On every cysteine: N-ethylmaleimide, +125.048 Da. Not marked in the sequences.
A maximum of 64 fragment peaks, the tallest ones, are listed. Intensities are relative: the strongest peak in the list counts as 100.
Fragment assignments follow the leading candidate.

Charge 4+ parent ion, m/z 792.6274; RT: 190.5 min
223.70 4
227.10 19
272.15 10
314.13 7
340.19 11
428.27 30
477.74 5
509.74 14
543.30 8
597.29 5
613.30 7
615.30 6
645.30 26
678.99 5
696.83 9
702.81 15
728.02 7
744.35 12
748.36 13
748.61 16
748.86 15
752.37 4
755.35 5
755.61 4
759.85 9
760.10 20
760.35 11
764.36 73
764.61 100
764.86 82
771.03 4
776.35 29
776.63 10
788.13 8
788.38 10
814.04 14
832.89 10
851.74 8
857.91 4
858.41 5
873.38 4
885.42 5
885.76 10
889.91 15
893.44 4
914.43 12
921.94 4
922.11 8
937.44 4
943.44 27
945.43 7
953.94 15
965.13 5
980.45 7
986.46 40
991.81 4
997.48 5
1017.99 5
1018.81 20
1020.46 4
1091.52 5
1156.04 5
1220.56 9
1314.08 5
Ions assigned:
m/z 764.61: y26++++ isotope
m/z 764.86: y26++++ 2nd isotope
m/z 764.36: y26++++
m/z 986.46: b9+
m/z 428.27: y3+
m/z 776.35: y13++
m/z 943.44: y24+++
m/z 645.30: y11++
m/z 1018.81: y26+++
m/z 227.10: int(PE)
m/z 953.94: y16++
m/z 702.81: y12++
m/z 889.91: y15++
m/z 509.74: y8++
m/z 814.04: y20+++
m/z 744.35: y13-CH4SO++
m/z 914.43: y23+++
m/z 340.19: b3+
m/z 832.89: y14++
m/z 776.63: precursor-CH4SO++++
m/z 272.15: y4++
m/z 788.38: precursor-NH3++++
m/z 885.76: y22+++ isotope
m/z 1220.56: y20++
m/z 851.74: y21+++
m/z 543.30: y4+
m/z 788.13: precursor-H2O++++
m/z 314.13: int(PES)
m/z 945.43: y16-NH3++
m/z 728.02: y18+++
m/z 613.30: y11-CH4SO++
m/z 615.30: b6+
m/z 1091.52: y18++
m/z 597.29: b6-H2O+
m/z 1156.04: y19++
m/z 885.42: y22+++
m/z 858.41: y15-CH4SO++ isotope
m/z 755.35: y6-NH3+
m/z 477.74: y8-CH4SO++
m/z 678.99: y17+++
m/z 771.03: y19+++
m/z 921.94: y16-CH4SO++
m/z 752.37: b13++
m/z 857.91: y15-CH4SO++
What it could be:
1. LPESSTIEEFKQNLFDGVDM(ox)VNDDPRR: 0.99
Modified residues: oxidation on M20; Formula: C135H211N37O49S; Calculated mass: 3166.4877 Da; Mass error: -2.3 ppm; Explained intensity: 82%; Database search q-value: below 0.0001; Residues whose order the peaks leave open: P2-E3, G17-D19, M20-D23, P25-R27

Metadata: Organism(s): Drosophila melanogaster. Sample details: strain: S2R+; material: cells; genotype: control knockdown (lacZ dsRNA). The protease used was trypsin. MS2 spectra: HCD, acquired on Q Exactive Plus.